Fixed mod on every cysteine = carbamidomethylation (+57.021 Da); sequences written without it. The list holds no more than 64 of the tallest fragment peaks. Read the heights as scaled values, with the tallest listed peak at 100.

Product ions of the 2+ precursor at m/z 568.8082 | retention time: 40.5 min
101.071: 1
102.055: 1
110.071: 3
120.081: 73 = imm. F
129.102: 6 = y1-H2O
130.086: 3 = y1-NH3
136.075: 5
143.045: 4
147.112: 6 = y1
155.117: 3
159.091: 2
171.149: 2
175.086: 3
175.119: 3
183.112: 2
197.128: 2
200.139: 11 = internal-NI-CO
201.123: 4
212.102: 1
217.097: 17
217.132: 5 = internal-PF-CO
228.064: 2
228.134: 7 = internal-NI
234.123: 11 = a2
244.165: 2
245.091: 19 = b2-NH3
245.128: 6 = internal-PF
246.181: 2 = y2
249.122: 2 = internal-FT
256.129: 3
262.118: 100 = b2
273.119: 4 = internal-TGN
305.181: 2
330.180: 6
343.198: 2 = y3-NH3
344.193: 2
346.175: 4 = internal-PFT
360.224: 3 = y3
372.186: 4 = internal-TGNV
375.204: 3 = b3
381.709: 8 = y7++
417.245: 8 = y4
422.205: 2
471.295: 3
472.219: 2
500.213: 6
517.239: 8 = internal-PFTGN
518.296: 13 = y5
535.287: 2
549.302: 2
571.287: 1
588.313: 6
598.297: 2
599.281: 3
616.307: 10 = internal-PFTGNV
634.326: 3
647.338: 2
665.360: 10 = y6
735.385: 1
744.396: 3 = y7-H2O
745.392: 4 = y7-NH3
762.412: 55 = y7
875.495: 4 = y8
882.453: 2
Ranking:
  FNIPFTGNVK, 0.99
Calculated monoisotopic mass: 1135.6026 Da
Intensity explained: 79%
Cleavages seen: 8 of 9
Organism: Homo sapiens
Neutral mass: 1135.602 Da
Residues the ladder does not order: F1-N2

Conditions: Sample organism: Homo sapiens. Sample details: run type: fraction series; strain: MHCC97H; material: cells; health: hepatocellular carcinoma; method: Q Exactive, data-dependent LC-MS/MS. Fragmented by HCD.